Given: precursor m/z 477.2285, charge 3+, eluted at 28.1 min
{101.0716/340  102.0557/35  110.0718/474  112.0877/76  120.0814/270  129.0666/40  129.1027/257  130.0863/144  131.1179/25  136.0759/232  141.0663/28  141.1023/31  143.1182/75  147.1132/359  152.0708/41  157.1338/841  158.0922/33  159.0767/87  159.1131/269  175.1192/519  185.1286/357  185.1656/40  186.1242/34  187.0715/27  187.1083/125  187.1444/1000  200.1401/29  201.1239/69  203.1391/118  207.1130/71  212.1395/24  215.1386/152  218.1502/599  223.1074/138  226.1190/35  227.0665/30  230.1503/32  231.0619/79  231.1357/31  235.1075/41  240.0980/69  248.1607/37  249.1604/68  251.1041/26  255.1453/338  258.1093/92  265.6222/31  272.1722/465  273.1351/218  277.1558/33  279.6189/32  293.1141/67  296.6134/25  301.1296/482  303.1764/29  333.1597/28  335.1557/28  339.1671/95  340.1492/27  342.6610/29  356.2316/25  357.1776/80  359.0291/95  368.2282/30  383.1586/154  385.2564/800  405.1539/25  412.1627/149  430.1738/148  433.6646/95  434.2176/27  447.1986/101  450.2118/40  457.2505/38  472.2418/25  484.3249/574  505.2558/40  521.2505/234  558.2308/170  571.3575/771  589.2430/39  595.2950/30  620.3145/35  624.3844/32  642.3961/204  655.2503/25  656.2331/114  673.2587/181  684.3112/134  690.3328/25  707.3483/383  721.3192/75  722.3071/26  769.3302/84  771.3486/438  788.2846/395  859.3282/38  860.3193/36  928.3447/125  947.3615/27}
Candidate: HYEQDDASVLPR
Posterior probability: 99%
Lower-ranked matches: -
Elemental formula: C61H92N18O22 | Calculated mass: 1428.6634 Da | Precursor mass error: +0.2 ppm | Cleavages seen: 10 of 11 | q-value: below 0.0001 | Protein's organism: Paracoccus denitrificans | Measured neutral mass: 1428.664 Da | Residues whose order the peaks leave open: H1-Y2
Peaks accounted for:
- 175.1192: y1
- 272.1722: y2
- 385.2564: y3
- 484.3249: y4
- 571.3575: y5
- 642.3961: y6
- 301.1296: b2
- 430.1738: b3
- 558.2308: b4
- 279.6189: b4++
- 673.2587: b5
- 788.2846: b6
- 859.3282: b7
- 158.0922: y1-NH3
- 255.1453: y2-NH3
- 368.2282: y3-NH3
- 624.3844: y6-H2O
- 412.1627: b3-H2O
- 655.2503: b5-H2O
- 656.2331: b5-NH3
- 928.3447: b8-H2O
- 273.1351: a2
- 141.0663: internal-AS-H2O
- 159.0767: internal-AS
- 159.1131: internal-SV-CO
- 187.0715: internal-DA
- 187.1083: internal-SV
- 231.0619: internal-DD
- 240.0980: internal-EQ-H2O
- 258.1093: internal-EQ
- 293.1141: internal-YE
- 101.0716: Imm-Q
- 102.0557: Imm-E
- 110.0718: Imm-H
- 112.0877: Imm-R-NH3
- 136.0759: Imm-Y

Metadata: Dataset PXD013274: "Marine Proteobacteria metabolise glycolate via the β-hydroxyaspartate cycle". The sample was sourced from Paracoccus denitrificans PD1222. Sample details: strain: PD1222; material: cells; time: mid-exponential phase; extract: SDS lysate, tryptic peptides (SP3). The peptides result from digestion with trypsin. Acquisition instrument: Q Exactive.